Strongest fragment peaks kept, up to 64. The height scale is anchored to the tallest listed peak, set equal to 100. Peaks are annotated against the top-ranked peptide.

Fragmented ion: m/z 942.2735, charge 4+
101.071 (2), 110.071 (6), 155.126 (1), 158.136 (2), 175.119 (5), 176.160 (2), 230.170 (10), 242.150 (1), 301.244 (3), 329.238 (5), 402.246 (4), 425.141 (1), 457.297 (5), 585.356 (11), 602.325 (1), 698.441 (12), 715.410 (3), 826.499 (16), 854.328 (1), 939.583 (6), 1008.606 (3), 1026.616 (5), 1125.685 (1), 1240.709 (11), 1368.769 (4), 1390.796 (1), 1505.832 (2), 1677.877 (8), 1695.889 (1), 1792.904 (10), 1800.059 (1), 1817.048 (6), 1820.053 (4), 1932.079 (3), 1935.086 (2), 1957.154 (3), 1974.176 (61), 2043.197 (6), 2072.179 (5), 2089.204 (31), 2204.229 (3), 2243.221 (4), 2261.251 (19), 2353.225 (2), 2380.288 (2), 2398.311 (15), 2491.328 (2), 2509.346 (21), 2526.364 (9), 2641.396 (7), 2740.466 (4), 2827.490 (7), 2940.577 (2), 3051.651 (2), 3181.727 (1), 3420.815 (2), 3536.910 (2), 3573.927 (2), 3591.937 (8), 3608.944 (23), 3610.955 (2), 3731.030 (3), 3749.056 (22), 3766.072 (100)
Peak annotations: {"175.119": "y1+ +R", "402.246": "y3+ +LN", "602.325": "y5+ +AE", "715.410": "y6+ +I", "1974.176": "y13+", "2089.204": "y14+ +N[Deamidated]", "2204.229": "y15+ +D", "2261.251": "y16+ +G", "2398.311": "y17+ +H", "2526.364": "y18+ +Q", "2641.396": "y19+ +D", "2740.466": "y20+ +V", "2827.490": "y21+ +S", "2940.577": "y22+ +I", "3181.727": "y24+ +LQ", "329.238": "b1+ +[TMT6plex]-V", "457.297": "b2+ +Q", "585.356": "b3+ +Q", "698.441": "b4+ +L", "826.499": "b5+ +Q", "939.583": "b6+ +I", "1026.616": "b7+ +S", "1125.685": "b8+ +V", "1240.709": "b9+ +D", "1368.769": "b10+ +Q", "1505.832": "b11+ +H", "1677.877": "b13+ +GD", "1792.904": "b14+ +N[Deamidated]", "3051.651": "b21+", "3591.937": "b26+", "1957.154": "y13-NH3+", "2072.179": "y14-NH3+", "2380.288": "y17-H2O+", "2509.346": "y18-NH3+", "3420.815": "y26-NH3+", "1008.606": "b7-H2O+", "3573.927": "b26-H2O+", "301.244": "a1+", "3766.072": "precursor+", "242.150": "QL internal", "425.141": "HGDN[Deamidated] internal", "101.071": "imm. Q", "110.071": "imm. H", "230.170": "tag ion"}
Best candidate: [TMT6plex]-VQQLQISVDQHGDN[Deamidated]LK[TMT6plex]NTK[TMT6plex]SEIAELNR, probability 90%; alternatively [TMT6plex]-VQQLQISVDQHGDNLK[TMT6plex]N[Deamidated]TK[TMT6plex]SEIAELNR, probability 5%
Positional isomers that this scan does not fully resolve.
Elemental formula: C153[13C]12H276N43[15N]3O53; Error: +0.5 ppm; Source protein: Keratin, type II cytoskeletal 4 (KRT4, P19013); Order not shown by the fragments: L15-E21, A23-E24, L25-N26

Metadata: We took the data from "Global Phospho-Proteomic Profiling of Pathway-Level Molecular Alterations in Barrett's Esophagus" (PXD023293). Sample origin: Homo sapiens. Recorded for this sample: material: esophageal biopsy; multiplexed: Barrett's esophagus, paired adjacent normal and non-Barrett's control biopsies. The proteins underwent trypsin digestion. Measured on Q Exactive HF-X. Peaks come from MaxQuant's processed lists, in which most multiply charged fragments are given as 1+.